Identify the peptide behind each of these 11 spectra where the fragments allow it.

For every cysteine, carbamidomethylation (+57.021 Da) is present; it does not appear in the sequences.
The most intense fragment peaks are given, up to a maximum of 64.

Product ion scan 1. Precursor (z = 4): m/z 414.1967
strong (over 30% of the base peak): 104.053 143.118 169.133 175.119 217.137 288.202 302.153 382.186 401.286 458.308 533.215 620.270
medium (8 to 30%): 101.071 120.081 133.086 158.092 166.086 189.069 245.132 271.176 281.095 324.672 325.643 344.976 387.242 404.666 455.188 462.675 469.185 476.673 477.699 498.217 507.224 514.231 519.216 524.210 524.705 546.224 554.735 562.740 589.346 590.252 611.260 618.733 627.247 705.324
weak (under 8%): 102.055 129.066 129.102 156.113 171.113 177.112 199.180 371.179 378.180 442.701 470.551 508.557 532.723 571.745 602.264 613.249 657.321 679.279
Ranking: no confident match

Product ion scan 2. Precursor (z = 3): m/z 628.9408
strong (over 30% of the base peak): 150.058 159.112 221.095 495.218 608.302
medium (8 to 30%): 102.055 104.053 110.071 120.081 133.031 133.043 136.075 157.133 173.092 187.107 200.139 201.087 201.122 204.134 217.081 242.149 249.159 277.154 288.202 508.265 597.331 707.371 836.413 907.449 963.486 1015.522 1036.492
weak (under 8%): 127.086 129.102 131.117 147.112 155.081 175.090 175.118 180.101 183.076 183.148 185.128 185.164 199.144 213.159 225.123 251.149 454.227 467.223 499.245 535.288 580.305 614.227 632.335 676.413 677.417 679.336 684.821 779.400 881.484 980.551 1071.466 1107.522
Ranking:
- ACGGPGNFCPSFSELQR via the M+1 peak (long shot)
- ACGGPGN[+0.9840]FCPSFSELQR (long shot)
Deamidation and a 13C precursor both add about 1 Da.
Fragment ions (best match): 102.055 -> imm E, 120.081 -> imm F, 133.043 -> imm C(cam), 175.118 -> y(1), 614.227 -> b(7), 632.335 -> y(5), 779.400 -> y(6), 963.486 -> y(8)

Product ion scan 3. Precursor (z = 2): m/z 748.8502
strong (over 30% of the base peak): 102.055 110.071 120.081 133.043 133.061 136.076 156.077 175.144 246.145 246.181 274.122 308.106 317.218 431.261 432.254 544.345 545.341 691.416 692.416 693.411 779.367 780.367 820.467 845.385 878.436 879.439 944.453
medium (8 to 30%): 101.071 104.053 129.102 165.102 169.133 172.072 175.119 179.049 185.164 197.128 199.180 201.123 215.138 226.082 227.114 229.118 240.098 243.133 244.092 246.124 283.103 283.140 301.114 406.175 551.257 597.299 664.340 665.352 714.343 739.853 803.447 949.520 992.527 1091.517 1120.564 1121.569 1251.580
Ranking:
- KNDIGDAMVFCLN (very likely)
Fragment ions: 104.053 -> imm M, 120.081 -> imm F, 133.043 -> imm C(cam), 133.061 -> y(1), 229.118 -> y(2)-NH3, 246.145 -> y(2), 406.175 -> y(3), 714.343 -> b(7), 739.853 -> parent-H2O^2+, 845.385 -> b(8), 944.453 -> b(9), 1091.517 -> b(10)

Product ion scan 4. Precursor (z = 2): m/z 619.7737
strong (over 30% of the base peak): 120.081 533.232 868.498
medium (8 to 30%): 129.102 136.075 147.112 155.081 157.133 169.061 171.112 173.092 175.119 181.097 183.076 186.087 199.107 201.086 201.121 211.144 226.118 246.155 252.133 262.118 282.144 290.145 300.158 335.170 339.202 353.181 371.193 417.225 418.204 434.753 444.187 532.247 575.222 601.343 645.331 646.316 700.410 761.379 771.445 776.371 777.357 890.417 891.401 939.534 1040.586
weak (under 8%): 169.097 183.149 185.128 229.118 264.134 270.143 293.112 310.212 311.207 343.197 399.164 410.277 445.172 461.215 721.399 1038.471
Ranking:
- EAFNMIDQN[+0.9840]R (near certain)
Fragment ions: 120.081 -> imm F, 173.092 -> a(2), 175.119 -> y(1), 183.076 -> b(2)-H2O, 201.086 -> b(2), 290.145 -> y(2), 418.204 -> y(3), 444.187 -> b(4)-H2O, 445.172 -> b(4)-NH3, 533.232 -> y(4), 575.222 -> b(5)-H2O, 646.316 -> y(5), 777.357 -> y(6), 891.401 -> y(7), 1038.471 -> y(8)

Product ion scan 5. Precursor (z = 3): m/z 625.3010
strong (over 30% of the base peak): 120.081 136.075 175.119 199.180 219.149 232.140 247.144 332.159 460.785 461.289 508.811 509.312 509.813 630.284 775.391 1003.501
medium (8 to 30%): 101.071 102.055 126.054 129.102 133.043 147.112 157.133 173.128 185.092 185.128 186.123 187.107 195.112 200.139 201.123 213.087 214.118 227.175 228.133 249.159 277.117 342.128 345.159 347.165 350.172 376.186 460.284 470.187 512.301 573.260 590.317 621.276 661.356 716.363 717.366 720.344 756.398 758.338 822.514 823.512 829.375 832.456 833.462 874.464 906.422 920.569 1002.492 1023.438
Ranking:
- VSYIPDEQIAQGPEN[+0.9840]GR (near certain)
Fragment ions: 101.071 -> imm Q, 102.055 -> imm E, 136.075 -> imm Y, 175.119 -> y(1), 187.107 -> b(2), 232.140 -> y(2), 332.159 -> b(3)-H2O, 347.165 -> y(3), 350.172 -> b(3), 573.260 -> y(5), 630.284 -> y(6), 758.338 -> y(7), 829.375 -> y(8)

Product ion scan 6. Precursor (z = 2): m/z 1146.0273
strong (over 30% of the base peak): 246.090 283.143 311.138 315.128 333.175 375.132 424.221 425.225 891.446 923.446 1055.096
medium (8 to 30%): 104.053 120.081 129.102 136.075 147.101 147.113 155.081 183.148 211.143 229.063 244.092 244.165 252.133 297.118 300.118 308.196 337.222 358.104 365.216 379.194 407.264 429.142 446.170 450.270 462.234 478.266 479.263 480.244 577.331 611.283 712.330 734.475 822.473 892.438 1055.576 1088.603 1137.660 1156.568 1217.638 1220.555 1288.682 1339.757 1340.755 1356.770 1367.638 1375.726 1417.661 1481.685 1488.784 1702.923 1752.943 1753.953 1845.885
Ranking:
- MNEAPGPINFTM[+15.9949]FLTMFGEK (near certain)
Fragment ions: 104.053 -> imm M, 120.081 -> imm F, 129.102 -> y(1)-H2O, 147.113 -> y(1), 229.063 -> b(2)-NH3, 246.090 -> b(2), 252.133 -> internal PGP, 297.118 -> internal NEA-H2O, 315.128 -> internal NEA, 333.175 -> y(3), 358.104 -> b(3)-NH3, 365.216 -> internal PGPI, 375.132 -> b(3), 429.142 -> b(4)-NH3, 446.170 -> b(4), 462.234 -> y(4)-H2O, 479.263 -> internal PGPIN, 480.244 -> y(4), 611.283 -> y(5), 712.330 -> y(6), 891.446 -> y(16)-CH4SO^2+, 923.446 -> y(16)^2+, 1156.568 -> y(10)-CH4SO, 1220.555 -> y(10), 1367.638 -> y(11), 1481.685 -> y(12), 1845.885 -> y(16)

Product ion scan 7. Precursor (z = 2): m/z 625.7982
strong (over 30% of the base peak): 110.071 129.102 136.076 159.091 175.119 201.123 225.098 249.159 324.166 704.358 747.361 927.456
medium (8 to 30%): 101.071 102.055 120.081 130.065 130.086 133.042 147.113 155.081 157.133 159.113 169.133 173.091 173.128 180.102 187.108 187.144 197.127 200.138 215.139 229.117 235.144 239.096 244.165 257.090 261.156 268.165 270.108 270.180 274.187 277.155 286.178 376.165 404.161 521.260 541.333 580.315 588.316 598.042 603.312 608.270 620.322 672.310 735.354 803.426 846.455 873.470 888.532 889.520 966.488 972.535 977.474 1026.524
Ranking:
- WSLEDVTASDK (likely)
Fragment ions: 102.055 -> imm E, 129.102 -> y(1)-H2O, 130.086 -> y(1)-NH3, 147.113 -> y(1), 159.091 -> imm W, 521.260 -> y(5), 620.322 -> y(6), 735.354 -> y(7), 977.474 -> y(9)

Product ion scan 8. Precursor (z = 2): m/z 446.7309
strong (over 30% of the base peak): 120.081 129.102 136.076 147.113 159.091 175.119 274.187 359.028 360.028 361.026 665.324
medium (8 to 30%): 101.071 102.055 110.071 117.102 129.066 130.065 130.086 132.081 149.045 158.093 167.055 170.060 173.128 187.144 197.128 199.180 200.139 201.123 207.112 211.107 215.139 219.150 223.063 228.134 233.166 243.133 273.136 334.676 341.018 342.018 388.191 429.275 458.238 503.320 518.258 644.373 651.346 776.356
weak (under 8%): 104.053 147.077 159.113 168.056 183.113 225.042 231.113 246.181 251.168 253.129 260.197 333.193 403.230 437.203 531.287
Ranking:
- VQFEDVR (likely)
Fragment ions: 101.071 -> imm Q, 102.055 -> imm E, 120.081 -> imm F, 158.093 -> y(1)-NH3, 175.119 -> y(1), 200.139 -> a(2), 211.107 -> b(2)-NH3, 228.134 -> b(2), 274.187 -> y(2), 388.191 -> y(6)-H2O^2+, 518.258 -> y(4), 665.324 -> y(5), 776.356 -> y(6)-NH3

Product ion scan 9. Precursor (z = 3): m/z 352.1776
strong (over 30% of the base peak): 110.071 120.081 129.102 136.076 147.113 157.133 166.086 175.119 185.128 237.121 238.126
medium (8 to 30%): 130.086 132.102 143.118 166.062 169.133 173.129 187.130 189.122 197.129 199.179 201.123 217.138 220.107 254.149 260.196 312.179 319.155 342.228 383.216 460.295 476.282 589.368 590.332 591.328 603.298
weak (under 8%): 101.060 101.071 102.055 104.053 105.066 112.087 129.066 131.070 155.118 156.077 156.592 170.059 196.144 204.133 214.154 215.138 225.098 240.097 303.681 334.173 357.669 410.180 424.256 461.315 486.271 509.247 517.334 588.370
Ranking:
- VHSQGYAHR (toss-up)
Fragment ions: 101.071 -> imm Q, 110.071 -> imm H, 112.087 -> imm R-NH3, 136.076 -> imm Y, 156.592 -> y(2)^2+, 175.119 -> y(1), 312.179 -> y(2), 319.155 -> y(8)^3+, 357.669 -> y(6)-NH3^2+, 383.216 -> y(3), 509.247 -> b(5), 603.298 -> y(5)

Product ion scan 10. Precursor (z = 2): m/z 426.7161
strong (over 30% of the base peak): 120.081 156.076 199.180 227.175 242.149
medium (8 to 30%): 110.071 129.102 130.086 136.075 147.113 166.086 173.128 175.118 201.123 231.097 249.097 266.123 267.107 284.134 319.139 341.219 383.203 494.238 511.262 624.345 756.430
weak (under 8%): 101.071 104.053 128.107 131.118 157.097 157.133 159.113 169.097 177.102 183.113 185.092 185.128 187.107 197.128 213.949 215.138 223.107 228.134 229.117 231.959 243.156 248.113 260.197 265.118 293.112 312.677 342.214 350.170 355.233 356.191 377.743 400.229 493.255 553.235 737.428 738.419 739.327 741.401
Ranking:
- ISVSFYH (very likely)
Fragment ions: 110.071 -> imm H, 120.081 -> imm F, 136.075 -> imm Y, 156.076 -> y(1), 173.128 -> a(2), 183.113 -> b(2)-H2O, 201.123 -> b(2), 319.139 -> y(2), 553.235 -> y(4)

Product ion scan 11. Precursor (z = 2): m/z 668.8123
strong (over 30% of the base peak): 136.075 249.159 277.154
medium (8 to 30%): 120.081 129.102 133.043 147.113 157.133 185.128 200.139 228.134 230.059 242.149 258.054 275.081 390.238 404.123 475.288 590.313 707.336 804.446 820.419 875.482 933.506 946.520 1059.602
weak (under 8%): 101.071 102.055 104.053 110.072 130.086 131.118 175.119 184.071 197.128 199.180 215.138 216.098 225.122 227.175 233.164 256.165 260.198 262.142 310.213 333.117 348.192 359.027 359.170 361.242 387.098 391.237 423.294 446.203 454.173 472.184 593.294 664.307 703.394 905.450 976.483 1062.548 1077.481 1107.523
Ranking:
- CNEIINW[+31.9898]LDK (very likely)
Fragment ions: 102.055 -> imm E, 129.102 -> y(1)-H2O, 130.086 -> y(1)-NH3, 133.043 -> a(1), 147.113 -> y(1), 258.054 -> b(2)-NH3, 262.142 -> y(2), 275.081 -> b(2), 387.098 -> b(3)-NH3, 404.123 -> b(3), 593.294 -> y(4), 707.336 -> y(5), 820.419 -> y(6), 933.506 -> y(7), 1062.548 -> y(8)

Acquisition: Sampled organism(s): Homo sapiens. The study looks for actin-binding proteins that interact with the kinase MELK, which supports coronavirus infection by stabilising the actin cytoskeleton. HEK293T cells were transfected with FLAG-tagged MELK or an empty vector, and anti-FLAG co-immunoprecipitates were identified by mass spectrometry. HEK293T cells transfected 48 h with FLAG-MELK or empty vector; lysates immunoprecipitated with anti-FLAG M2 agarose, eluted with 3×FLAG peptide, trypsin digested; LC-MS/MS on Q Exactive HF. The sample: strain: HEK293T; material: cell lysate; extract: anti-FLAG immunoprecipitate, 3×FLAG peptide eluate; time: 48 h after transfection. Digestion: trypsin. Peptides were fragmented with HCD and the spectra were recorded on Q Exactive HF.